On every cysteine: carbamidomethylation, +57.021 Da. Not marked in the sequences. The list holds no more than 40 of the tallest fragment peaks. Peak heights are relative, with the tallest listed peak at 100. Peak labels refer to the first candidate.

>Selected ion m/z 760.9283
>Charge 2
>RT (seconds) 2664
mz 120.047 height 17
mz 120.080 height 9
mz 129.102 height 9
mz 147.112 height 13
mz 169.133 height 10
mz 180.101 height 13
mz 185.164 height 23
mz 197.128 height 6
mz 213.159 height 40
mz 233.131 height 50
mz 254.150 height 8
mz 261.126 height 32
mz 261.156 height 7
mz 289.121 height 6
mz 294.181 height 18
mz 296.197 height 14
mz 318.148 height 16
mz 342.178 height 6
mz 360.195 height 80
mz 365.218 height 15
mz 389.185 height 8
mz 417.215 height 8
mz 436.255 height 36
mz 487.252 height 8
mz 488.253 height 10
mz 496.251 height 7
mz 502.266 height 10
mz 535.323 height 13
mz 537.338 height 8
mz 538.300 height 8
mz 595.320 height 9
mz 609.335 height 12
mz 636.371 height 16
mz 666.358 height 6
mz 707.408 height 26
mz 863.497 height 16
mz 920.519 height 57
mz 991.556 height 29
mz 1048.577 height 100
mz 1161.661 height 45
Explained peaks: y12 = 1048.58; b3 = 360.20; y10 = 920.52; int. LM(ox)-CO = 233.13; y13 = 1161.66; b2 = 213.16; y4 = 436.26; int. LM(ox) = 261.13; y11 = 991.56; y7 = 707.41; a2 = 185.16; y2 = 294.18; y6 = 636.37; int. M(ox)IG = 318.15; y9 = 863.50; y3 = 365.22; b3-CH4SO = 296.20; y1 = 147.11; y5 = 535.32; F immonium = 120.08; y1-H2O = 129.10; int. M(ox)IGA = 389.19; b6-CH4SO = 537.34
Suggested sequence: VLM(ox)IGAGGVATVAAFK
Posterior probability: 0.99
Modified residues: oxidation on M3
Chemical formula: C69H117N17O19S
Calculated monoisotopic mass: 1519.8432 Da
Precursor error: -0.8 ppm
Cleavages seen: 13 of 15
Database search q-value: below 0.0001
Residues the ladder does not order: V1-L2, G8-V9

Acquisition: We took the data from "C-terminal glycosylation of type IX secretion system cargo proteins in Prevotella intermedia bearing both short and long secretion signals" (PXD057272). Sample source (organism): Prevotella intermedia ATCC 25611 = DSM 20706. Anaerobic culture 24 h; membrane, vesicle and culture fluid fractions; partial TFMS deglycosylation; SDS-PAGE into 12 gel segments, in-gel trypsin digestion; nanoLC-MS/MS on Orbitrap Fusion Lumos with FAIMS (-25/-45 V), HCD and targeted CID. Proteolysis was carried out with trypsin. These spectra were measured on Orbitrap Fusion Lumos.